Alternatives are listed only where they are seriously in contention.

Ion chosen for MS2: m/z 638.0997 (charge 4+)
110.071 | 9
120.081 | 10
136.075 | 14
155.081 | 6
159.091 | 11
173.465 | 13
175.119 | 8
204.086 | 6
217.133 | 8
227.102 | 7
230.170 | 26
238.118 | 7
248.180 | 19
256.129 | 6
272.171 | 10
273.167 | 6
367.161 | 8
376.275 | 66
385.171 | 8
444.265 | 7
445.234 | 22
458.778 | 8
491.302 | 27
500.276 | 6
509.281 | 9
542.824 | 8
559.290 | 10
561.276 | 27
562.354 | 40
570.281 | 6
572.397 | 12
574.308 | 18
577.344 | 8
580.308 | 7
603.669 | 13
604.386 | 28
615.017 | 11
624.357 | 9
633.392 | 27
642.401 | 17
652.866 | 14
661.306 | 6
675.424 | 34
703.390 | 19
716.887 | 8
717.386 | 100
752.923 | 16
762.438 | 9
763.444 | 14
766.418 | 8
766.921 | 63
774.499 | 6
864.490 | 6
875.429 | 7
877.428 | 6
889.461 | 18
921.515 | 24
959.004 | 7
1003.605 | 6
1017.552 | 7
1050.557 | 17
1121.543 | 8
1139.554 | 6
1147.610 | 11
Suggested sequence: (+229.16)-VDDK(+229.16)PAYGEVPGTEAWK(+229.16) (confidence 99%)
Monoisotopic mass: 2548.3782 Da | Intensity explained: 48% | Bond coverage: 12 of 16 | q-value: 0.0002 | Species: Chaetomium thermophilum | Residues whose order the peaks leave open: V1-D2, P5-A6, P11-T13
Peaks accounted for:
ion	m/z
imm Y	136.075
int(PG)	155.081
imm W	159.091
tag ion	230.170
int(PGT-H2O)	238.118
int(PGT)	256.129
y2-NH3^2	273.167
y1	376.275
int(PGTE)	385.171
b2	444.265
b4^2	458.778
y7-H2O^2	500.276
y7^2	509.281
b6^2	542.824
b3	559.290
y2	562.354
b7^2	624.357
y3	633.392
b8^2	652.866
b9^2	717.386
y4	762.438
b10^2	766.921
b14^2	959.004
y7	1017.552

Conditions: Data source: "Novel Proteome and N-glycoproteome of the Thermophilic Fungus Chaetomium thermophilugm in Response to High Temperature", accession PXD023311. Taxon: Thermochaetoides thermophila. Conditions of this sample: strain: CGMCC 3.17990; material: mycelium; medium: CCM medium; time: 3 days growth; temperature: 30, 50 and 55 °C mixed in one TMT set; fraction: 15. Digestion enzyme: trypsin. Spectra from Q Exactive Plus, fragmentation method HCD.